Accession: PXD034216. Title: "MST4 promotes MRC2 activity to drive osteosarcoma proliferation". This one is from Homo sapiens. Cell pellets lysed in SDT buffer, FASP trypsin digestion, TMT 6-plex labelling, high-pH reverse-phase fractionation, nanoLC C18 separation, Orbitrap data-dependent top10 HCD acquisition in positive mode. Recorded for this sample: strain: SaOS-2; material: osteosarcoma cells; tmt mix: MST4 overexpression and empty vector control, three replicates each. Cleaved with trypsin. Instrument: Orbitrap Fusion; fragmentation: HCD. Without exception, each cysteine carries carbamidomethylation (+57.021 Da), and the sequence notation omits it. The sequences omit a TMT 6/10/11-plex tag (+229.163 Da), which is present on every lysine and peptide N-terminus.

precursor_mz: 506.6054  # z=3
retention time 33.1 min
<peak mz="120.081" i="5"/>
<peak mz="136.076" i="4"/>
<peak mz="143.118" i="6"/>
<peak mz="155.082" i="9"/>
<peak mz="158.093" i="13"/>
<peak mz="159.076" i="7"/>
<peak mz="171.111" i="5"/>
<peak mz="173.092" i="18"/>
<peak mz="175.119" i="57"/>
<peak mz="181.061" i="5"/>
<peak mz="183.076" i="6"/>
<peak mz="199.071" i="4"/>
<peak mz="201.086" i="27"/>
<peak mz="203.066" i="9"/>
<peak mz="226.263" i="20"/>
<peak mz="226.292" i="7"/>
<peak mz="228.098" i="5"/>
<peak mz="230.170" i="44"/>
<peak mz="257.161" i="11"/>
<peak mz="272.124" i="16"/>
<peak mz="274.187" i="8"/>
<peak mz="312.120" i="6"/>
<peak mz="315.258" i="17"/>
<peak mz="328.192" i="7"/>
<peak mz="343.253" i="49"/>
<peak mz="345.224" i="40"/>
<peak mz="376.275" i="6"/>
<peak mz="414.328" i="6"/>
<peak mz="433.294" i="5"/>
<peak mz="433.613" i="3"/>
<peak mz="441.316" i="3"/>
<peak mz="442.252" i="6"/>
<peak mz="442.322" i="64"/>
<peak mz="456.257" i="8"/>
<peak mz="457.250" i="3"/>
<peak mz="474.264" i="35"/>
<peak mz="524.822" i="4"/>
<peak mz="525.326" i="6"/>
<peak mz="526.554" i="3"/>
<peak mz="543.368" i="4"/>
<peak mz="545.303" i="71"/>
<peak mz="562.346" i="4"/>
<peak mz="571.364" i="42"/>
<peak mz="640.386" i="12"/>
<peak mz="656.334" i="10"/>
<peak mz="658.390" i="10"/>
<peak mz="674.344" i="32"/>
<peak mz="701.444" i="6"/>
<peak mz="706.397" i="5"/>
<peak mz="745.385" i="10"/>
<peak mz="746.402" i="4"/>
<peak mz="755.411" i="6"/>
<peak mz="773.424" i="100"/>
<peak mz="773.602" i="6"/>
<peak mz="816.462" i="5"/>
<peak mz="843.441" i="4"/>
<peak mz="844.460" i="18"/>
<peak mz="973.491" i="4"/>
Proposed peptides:
1. LVESDAEAEAVR (near certain)
Modifications: only the fixed ones
Precursor mass error: +0.5 ppm
Cleavages seen: 11 of 11
From protein: Crooked neck-like protein 1 (CRNKL1, Q9BZJ0)
Protein positions: 500-511
Species: Homo sapiens
Order not fixed by the main ion series: none
Fragment assignments: {"773.424": "b5+", "545.303": "y5+", "442.322": "b2+", "175.119": "y1+", "343.253": "b1+", "230.170": "whole tag", "571.364": "b3+", "345.224": "y3+", "474.264": "y4+", "674.344": "y6+", "201.086": "internal-AE", "173.092": "internal-AE-CO", "844.460": "b6+", "315.258": "a1+", "272.124": "internal-AEA", "158.093": "y1-NH3+", "640.386": "b4-H2O+", "257.161": "y2-NH3+", "658.390": "b4+", "656.334": "y6-H2O+", "745.385": "y7+", "203.066": "internal-SD", "274.187": "y2+", "456.257": "y4-H2O+", "143.118": "internal-AV-CO", "183.076": "internal-AE-H2O", "755.411": "b5-H2O+", "414.328": "a2+", "816.462": "a6+", "171.111": "internal-AV", "543.368": "a3+"}